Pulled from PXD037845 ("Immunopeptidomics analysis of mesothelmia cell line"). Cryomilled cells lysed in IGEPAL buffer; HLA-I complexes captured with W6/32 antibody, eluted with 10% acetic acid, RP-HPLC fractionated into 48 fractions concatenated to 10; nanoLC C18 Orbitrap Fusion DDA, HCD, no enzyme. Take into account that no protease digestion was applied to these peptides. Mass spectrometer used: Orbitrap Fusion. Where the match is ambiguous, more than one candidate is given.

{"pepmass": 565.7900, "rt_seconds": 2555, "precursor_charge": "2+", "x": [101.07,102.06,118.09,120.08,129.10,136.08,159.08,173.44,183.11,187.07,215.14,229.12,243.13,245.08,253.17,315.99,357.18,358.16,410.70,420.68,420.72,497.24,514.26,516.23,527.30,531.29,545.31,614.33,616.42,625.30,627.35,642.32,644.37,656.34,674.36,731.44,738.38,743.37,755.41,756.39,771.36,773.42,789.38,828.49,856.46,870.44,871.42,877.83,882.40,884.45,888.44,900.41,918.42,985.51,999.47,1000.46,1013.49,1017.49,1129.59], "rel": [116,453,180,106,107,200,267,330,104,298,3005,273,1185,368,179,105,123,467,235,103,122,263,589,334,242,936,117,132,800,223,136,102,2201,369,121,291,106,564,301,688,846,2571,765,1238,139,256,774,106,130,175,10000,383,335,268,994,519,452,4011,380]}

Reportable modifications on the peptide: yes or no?
None to report.

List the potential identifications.
LEDELRQEV
Estimated confidence: 99%

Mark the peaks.
118.09 is y1, 531.29 is y4, 644.37 is y5, 773.42 is y6, 888.44 is y7, 1017.49 is y8, 243.13 is b2, 358.16 is b3, 756.39 is b6, 884.45 is b7, 1013.49 is b8, 229.12 is y2-H2O, 357.18 is y3-H2O, 514.26 is y4-NH3, 627.35 is y5-NH3, 755.41 is y6-H2O, 870.44 is y7-H2O, 871.42 is y7-NH3, 999.47 is y8-H2O, 1000.46 is y8-NH3, 738.38 is b6-H2O, 215.14 is a2, 856.46 is a7, 245.08 is int. ED, 527.30 is int. ELRQ, 101.07 is imm Q, 102.06 is imm E